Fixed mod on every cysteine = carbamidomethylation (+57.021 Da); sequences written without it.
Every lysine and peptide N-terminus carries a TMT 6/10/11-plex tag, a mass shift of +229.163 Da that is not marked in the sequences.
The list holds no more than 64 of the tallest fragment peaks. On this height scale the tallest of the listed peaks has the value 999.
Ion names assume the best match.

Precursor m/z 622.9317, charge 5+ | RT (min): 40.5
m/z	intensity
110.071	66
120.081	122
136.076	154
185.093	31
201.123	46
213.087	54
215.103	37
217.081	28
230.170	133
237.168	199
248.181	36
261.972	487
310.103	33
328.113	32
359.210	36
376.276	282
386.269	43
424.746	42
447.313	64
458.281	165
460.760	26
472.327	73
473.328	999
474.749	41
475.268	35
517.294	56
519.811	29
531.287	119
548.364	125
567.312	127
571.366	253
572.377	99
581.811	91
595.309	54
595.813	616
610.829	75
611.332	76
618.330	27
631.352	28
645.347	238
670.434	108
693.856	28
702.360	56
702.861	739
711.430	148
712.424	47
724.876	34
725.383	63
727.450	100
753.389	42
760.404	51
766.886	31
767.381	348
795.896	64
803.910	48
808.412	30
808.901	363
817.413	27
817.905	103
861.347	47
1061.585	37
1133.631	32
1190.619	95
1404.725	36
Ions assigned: y1 376.28 | b3 571.37 | b2 458.28 | imm(Y) 136.08 | y4 711.43 | tag ion 230.17 | y8 2+ 567.31 | y3 548.36 | b4 670.43 | b5 727.45 | y9 2+ isotope 611.33 | y9 2+ 610.83 | imm(H) 110.07 | y2 447.31 | y12 2+ 760.40 | y5 2+ 424.75 | b1 359.21 | y6 2+ 475.27 | y11 2+ 724.88 | y8 1133.63
Proposed peptide: EVIVGPDTTSYSLADLSPSTHYTAK (prob. 0.99)
Modified residues: only the fixed ones; Molecular formula: C133[13C]8H222N30[15N]2O46; Calculated monoisotopic mass: 3109.6225 Da; Precursor mass error: -0.1 ppm; Share of listed intensity explained: 26%; Backbone bonds with an ion: 15 of 24; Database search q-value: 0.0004; Taxon: Homo sapiens; Precursor neutral mass: 3109.622 Da; Stretches of unproven order: P6-L13, D15-L16, P18-S19

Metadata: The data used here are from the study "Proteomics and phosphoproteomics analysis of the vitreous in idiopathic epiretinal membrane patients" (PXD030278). The biological material was derived from Homo sapiens. Sample conditions: material: vitreous humor. Digestion of the proteins employed trypsin. Acquired on Orbitrap Exploris 480 with HCD.